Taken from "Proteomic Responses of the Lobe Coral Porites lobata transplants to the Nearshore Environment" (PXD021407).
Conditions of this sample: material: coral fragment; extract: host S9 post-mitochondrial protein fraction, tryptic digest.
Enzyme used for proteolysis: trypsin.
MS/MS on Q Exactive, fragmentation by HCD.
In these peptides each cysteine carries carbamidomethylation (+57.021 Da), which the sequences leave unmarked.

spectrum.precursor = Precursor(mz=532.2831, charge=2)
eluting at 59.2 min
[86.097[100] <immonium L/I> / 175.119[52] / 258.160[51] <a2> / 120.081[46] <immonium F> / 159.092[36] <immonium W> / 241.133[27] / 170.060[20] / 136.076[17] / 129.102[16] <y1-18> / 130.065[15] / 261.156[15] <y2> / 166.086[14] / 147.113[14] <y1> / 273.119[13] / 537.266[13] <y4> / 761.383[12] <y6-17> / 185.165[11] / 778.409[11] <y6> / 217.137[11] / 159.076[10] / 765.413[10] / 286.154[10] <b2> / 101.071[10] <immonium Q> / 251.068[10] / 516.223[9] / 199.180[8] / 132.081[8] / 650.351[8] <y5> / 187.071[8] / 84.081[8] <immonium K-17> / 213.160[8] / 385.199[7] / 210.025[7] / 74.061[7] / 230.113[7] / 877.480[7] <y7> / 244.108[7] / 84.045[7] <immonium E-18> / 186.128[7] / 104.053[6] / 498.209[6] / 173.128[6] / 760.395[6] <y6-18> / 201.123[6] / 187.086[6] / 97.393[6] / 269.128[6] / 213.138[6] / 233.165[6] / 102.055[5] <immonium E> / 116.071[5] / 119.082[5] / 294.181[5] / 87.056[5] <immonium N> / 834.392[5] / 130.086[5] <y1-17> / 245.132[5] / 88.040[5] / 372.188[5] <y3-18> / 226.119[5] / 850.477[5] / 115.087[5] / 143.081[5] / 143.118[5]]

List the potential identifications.
WVQIFENK
Est. probability: 0.99